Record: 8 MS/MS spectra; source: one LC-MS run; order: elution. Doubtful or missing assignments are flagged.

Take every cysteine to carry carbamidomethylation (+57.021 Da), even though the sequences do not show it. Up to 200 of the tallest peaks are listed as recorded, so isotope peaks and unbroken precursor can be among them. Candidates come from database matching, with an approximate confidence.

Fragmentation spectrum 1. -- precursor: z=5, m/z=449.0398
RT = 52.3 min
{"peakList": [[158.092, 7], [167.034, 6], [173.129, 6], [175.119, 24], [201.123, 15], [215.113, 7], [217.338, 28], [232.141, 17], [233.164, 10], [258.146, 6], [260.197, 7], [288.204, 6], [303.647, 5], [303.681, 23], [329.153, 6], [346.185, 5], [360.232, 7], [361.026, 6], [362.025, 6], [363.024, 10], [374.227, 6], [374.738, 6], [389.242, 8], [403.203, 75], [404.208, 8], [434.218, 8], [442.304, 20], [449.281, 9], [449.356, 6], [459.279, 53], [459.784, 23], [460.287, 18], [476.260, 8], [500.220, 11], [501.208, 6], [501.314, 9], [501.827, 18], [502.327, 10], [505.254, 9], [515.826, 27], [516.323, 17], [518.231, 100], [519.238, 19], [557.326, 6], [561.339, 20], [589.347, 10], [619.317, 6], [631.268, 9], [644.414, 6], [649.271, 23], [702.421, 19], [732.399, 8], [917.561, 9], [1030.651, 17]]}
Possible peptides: none found
A peptide near this m/z would explain some peaks: LSKIPAHIGIIMDGNGR [z=4] - y1 175.119, b2 201.123, y2 232.141, y3 346.185, y4 403.203, b4 442.304, y5 518.231, y6 649.271, b9 917.561

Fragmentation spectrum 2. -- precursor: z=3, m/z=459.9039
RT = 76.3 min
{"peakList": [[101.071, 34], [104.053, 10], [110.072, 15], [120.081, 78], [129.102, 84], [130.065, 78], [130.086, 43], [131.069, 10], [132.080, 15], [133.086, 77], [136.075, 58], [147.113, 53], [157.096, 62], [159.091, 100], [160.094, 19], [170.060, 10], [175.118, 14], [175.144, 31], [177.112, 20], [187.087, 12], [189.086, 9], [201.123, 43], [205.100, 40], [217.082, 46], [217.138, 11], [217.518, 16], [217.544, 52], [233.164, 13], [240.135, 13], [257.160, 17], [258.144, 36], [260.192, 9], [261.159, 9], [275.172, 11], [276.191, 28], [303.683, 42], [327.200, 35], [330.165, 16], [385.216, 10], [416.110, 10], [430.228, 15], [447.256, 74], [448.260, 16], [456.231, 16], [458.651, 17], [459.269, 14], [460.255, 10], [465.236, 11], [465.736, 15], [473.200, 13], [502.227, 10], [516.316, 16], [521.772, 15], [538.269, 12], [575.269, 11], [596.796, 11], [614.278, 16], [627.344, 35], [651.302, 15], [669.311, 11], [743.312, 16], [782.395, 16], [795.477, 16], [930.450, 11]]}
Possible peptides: unknown

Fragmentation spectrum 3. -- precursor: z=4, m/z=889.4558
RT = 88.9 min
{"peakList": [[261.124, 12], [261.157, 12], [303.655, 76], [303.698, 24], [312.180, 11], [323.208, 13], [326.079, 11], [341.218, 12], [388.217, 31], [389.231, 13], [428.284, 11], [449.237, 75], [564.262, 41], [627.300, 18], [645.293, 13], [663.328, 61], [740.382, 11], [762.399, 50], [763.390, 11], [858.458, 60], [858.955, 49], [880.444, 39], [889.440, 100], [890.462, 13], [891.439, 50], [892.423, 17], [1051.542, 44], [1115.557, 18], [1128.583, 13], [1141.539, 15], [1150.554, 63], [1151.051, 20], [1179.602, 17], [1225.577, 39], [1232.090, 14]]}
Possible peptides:
1) QVILTDHNEFQQSIADIREVEVVEVVDHHR | good
Formula: C154H244N46O51
Mass error: +0.8 ppm
Bond coverage: 11 of 29
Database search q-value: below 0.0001
Organism: Streptococcus mutans
Peak labels:
y2	312.180
b3-H2O	323.208
b3	341.218
y3	449.237
y4	564.262
y5	663.328
y6	762.399
y14^2	858.458
y14^2 M+1	858.955
y7	891.439
y18^2	1051.542
y19^2	1115.557
y20^2	1179.602

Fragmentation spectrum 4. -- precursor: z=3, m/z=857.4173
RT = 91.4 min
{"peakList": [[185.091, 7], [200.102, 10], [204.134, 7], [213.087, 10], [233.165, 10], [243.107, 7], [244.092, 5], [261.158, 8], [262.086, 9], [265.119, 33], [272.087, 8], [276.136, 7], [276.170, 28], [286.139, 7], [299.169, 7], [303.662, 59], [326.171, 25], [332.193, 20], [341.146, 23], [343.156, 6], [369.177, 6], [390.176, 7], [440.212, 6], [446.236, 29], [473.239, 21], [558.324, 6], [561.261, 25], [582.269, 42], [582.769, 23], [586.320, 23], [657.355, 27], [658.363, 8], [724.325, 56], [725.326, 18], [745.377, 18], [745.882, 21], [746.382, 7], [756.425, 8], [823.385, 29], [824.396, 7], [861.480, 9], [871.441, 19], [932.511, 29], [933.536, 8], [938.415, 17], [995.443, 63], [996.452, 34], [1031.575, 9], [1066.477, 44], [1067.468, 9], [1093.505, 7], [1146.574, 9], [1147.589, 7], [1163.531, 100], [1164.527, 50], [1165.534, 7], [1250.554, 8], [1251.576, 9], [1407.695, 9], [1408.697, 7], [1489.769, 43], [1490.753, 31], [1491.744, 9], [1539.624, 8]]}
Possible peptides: unassigned

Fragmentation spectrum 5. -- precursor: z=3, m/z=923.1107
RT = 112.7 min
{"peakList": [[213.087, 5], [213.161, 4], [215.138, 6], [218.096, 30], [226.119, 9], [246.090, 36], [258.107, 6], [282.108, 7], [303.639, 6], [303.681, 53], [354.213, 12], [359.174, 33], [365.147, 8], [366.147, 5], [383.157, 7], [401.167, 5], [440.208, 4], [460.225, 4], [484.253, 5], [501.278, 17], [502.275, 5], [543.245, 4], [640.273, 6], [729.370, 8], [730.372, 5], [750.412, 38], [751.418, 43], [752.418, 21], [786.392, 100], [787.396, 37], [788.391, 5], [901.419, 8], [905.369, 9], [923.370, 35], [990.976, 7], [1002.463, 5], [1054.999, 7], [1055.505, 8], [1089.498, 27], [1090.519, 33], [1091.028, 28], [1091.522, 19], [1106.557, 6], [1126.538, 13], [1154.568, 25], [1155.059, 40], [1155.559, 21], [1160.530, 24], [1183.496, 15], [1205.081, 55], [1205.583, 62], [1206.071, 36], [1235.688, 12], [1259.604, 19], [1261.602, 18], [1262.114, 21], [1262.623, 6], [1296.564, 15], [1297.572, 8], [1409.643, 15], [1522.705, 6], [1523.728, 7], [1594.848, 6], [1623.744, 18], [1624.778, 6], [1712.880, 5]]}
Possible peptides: unknown

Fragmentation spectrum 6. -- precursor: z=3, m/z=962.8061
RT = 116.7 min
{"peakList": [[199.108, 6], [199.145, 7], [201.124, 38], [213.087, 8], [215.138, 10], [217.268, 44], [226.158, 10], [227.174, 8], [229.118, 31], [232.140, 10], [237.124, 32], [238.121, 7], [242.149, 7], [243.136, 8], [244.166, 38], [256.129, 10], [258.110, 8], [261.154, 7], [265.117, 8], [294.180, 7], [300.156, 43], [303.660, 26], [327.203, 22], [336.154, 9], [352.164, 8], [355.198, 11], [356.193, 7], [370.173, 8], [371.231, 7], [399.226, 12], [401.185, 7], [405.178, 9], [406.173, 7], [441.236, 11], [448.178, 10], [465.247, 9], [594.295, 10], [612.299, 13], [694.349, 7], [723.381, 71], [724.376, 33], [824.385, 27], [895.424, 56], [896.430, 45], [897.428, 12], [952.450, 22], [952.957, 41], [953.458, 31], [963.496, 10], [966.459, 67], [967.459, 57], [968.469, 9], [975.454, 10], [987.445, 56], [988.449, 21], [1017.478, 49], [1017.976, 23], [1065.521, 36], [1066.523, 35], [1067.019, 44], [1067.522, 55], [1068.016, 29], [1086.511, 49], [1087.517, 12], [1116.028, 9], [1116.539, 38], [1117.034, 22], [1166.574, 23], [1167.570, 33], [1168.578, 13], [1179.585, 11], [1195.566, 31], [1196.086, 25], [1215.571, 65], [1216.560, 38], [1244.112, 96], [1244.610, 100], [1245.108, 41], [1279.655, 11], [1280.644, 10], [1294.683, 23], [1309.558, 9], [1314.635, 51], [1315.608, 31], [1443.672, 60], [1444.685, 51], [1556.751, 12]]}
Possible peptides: no peptide assigned

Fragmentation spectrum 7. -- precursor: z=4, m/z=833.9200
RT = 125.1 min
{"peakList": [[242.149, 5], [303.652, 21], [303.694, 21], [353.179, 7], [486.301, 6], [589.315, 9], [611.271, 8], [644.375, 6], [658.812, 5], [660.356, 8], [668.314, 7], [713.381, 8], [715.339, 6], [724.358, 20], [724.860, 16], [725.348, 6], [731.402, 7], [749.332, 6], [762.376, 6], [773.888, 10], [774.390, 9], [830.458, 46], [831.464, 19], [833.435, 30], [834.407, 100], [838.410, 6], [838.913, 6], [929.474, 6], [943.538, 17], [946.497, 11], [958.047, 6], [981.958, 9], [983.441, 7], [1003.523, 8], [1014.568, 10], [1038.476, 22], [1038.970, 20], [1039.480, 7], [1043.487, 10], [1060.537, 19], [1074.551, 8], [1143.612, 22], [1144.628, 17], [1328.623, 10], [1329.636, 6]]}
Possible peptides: no reliable match

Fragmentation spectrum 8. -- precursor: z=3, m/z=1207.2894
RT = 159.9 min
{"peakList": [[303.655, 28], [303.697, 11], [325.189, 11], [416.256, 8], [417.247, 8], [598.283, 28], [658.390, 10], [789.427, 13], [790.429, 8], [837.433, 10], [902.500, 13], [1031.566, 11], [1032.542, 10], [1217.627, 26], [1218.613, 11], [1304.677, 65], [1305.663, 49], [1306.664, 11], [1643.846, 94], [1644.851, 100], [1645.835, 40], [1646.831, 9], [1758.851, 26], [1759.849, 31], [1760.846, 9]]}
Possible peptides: no confident match

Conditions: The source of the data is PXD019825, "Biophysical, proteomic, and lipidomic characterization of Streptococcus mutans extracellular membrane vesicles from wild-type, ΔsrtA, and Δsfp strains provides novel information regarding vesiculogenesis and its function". The material is from Streptococcus mutans serotype C. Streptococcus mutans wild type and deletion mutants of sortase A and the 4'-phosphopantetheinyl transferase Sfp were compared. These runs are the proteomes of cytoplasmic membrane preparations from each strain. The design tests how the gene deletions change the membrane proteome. Bligh and Dyer protein extraction, trypsin/Lys-C digestion, nanoLC on C18 with a 260 min gradient, Q Exactive HF Orbitrap, label-free, data-dependent acquisition. Recorded for this sample: material: cytoplasmic membrane; medium: Terleckyj defined medium; genotype: wild type. enzyme=trypsin. Which instrument? Q Exactive HF.